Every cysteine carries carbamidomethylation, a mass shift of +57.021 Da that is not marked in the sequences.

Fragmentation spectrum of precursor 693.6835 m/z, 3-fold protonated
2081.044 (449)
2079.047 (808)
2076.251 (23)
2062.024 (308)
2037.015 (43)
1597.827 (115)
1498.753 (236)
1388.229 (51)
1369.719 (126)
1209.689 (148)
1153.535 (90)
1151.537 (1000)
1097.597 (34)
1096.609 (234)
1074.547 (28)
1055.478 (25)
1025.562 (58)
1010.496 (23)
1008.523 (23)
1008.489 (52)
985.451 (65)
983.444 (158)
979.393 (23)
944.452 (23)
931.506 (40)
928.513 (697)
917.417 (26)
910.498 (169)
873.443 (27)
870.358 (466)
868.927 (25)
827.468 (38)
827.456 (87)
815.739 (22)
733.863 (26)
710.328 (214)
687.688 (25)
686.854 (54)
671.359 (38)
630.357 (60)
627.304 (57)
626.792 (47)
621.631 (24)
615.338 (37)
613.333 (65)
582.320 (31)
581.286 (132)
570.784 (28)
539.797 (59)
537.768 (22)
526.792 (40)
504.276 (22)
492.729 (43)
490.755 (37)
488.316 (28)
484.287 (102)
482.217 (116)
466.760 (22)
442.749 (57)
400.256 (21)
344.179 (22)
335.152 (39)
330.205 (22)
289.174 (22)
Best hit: RDVIEK(hib)TPALCEVFCR
Match probability: 90%
Alternatives: none
Mods: hydroxyisobutyrylation on K6
Molecular formula: C89H147N25O28S2
Mass error: -0.1 ppm
Share of listed intensity explained: 71%
Cleavages seen: 11 of 15
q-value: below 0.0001
Source protein: Glutathione hydrolase 1 proenzyme (Ggt1, Q60928)
Organism: Mus musculus
Measured neutral mass: 2078.029 Da
Residues the ladder does not order: R1-I4, C15-R16
Peak identities:
335.152,y2
344.179,EK(hib) internal
482.217,y3
484.287,b4
504.276,b8-H2O++
539.797,b9-H2O++
581.286,y4
613.333,b5
626.792,y10++
687.688,prec-H2O+++
710.328,y5
733.863,y11++
827.468,b6
870.358,y6
910.498,b7-H2O
928.513,b7
944.452,b15-NH3++
983.444,y7
1008.523,b8-NH3
1025.562,b8
1096.609,b9
1151.537,y9
1209.689,b10
1369.719,b11
1498.753,b12
1597.827,b13
2079.047,prec

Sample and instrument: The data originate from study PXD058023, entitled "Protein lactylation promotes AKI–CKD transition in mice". Sample source (organism): Mus musculus. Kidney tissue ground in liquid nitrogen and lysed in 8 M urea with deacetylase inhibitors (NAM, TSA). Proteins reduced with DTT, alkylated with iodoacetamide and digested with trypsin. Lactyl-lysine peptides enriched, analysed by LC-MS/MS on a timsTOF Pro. The sample: material: kidney. The sample was digested using trypsin. Mass spectrometer used: timsTOF Pro. Processing: isotope clusters collapsed and converted to charge 1; other peaks left as measured.